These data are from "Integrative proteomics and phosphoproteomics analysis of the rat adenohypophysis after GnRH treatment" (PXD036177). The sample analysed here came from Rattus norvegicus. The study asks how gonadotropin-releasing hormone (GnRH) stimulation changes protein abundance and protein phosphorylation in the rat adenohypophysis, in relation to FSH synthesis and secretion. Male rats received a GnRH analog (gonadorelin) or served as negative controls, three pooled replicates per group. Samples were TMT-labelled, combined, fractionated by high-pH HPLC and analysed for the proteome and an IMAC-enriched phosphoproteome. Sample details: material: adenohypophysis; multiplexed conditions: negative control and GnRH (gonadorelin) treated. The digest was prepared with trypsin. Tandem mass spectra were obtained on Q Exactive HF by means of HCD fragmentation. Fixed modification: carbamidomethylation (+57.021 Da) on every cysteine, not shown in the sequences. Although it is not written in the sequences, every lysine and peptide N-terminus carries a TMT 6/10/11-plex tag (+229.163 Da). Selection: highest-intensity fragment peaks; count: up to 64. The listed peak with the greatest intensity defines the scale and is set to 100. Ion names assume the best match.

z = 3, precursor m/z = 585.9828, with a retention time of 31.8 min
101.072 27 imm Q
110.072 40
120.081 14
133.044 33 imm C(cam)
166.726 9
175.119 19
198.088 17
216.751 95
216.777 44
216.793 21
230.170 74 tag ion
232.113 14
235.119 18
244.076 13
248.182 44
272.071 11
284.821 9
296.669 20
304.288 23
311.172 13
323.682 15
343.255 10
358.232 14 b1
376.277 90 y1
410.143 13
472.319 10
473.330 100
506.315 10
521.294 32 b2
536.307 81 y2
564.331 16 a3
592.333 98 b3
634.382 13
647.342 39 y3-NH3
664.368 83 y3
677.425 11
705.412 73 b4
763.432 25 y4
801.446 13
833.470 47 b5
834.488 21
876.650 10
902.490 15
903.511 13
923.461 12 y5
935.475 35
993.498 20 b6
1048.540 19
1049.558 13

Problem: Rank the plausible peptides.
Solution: QYALQCVQCK - 99%